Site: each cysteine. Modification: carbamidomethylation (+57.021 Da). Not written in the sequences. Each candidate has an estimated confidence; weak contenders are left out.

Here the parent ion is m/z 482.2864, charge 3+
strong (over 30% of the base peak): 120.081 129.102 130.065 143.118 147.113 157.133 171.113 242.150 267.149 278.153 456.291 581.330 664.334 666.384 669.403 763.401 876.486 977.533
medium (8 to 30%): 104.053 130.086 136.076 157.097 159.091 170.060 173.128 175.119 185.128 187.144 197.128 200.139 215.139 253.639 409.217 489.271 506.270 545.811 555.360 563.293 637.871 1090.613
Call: LGLALTLVKEEMK
Conf.: 0.99
Lower-ranked matches: none
PTMs: none
Chemical formula: C65H117N15O19S
Calculated mass: 1443.8371 Da
Error: +0.2 ppm
Observed mass: 1443.837 Da
Order not fixed by the main ion series: K9-E11
Explained peaks: {"147.113": "y1", "278.153": "y2", "664.334": "y5", "763.401": "y6", "876.486": "y7", "977.533": "y8", "489.271": "y8 2+", "1090.613": "y9", "545.811": "y9 2+", "581.330": "y10 2+", "637.871": "y11 2+", "666.384": "y12 2+", "171.113": "b2", "129.102": "y1-H2O", "130.086": "y1-NH3", "143.118": "a2", "157.133": "internal LA-CO", "185.128": "internal LA", "187.144": "internal LT-CO", "197.128": "internal LT-H2O", "215.139": "internal LT", "242.150": "internal GLA", "104.053": "Imm-M"}

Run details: Cleaved with trypsin.